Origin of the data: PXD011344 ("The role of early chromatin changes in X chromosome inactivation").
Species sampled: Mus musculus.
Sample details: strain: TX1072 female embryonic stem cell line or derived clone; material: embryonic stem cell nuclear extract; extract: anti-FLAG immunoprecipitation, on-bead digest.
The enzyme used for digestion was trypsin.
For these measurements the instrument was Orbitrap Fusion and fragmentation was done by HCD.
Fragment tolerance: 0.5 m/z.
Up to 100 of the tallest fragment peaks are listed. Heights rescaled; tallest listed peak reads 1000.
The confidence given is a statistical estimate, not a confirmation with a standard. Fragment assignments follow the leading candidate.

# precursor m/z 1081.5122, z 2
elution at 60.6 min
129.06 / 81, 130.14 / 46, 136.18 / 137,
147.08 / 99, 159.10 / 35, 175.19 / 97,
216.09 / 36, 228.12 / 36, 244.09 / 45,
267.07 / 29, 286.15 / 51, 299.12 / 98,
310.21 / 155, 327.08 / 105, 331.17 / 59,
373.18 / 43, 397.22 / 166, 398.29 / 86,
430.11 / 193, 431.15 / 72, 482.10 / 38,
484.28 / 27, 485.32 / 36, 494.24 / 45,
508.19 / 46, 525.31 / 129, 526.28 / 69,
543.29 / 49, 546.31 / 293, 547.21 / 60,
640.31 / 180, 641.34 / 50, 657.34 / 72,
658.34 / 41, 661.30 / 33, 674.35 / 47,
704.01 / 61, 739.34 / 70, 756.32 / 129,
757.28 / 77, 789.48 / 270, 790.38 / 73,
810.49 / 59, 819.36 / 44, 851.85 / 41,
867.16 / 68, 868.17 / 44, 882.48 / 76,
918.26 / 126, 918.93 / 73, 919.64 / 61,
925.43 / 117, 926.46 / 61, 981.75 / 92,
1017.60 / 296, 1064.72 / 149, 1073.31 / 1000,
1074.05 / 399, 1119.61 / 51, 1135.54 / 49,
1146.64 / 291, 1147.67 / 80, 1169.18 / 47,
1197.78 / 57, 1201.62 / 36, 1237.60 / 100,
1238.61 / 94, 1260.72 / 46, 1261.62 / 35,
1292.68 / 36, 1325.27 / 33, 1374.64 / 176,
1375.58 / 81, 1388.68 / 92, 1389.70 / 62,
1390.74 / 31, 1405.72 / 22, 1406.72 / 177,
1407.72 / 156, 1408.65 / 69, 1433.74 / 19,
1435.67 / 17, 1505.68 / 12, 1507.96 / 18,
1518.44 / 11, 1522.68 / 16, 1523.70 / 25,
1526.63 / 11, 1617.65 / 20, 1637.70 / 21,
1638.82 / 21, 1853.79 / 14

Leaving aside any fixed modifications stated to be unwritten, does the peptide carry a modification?
No, none to report.

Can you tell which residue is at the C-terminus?
Lysine, symbol K.

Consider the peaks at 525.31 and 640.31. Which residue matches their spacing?
Observed difference: 115.00. Matching residue: aspartate (D). Residue mass: 115.03.

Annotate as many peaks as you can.
y1 +K = 147.08; y2 +Y = 310.21; y3 +S = 397.22; y4 +Q = 525.31; y5 +D = 640.31; y8 +GID = 925.43; y12 = 1406.72; y12++ = 704.01; y15++ +LNV = 867.16; b2 +YY = 327.08; b3 +C = 430.11; b4 +L = 543.29; b5 +N = 657.34; b6 +V = 756.32; b10 = 1237.60; b12 +GI = 1407.72; b13 +D = 1522.68; b14 +D = 1637.70; b14++ = 819.36; y1-H2O = 129.06; y4-NH3 = 508.19; y11-NH3 = 1292.68; y12-H2O = 1388.68; b6-NH3 = 739.34; a2 = 299.12; b3 iso1 = 431.15; y5 iso1 = 641.34; b6 iso1 = 757.28; y8 iso1 = 926.46; b10 iso1 = 1238.61; b12 iso1 = 1408.65; b14 iso1 = 1638.82

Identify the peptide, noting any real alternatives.
YYCLNVPLRDGIDDQSYK
Chance of being right: 0.99
Other possibilities: n/a

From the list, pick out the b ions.
b2, b3, b4, b5, b6, b10, b12, b13 and b14.

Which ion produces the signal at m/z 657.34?
Peak at m/z 657.34, assigned b5: the first 5 residues (YYCLN), charge 1+.

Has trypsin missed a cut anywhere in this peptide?
Yes: after R9 (1 in all).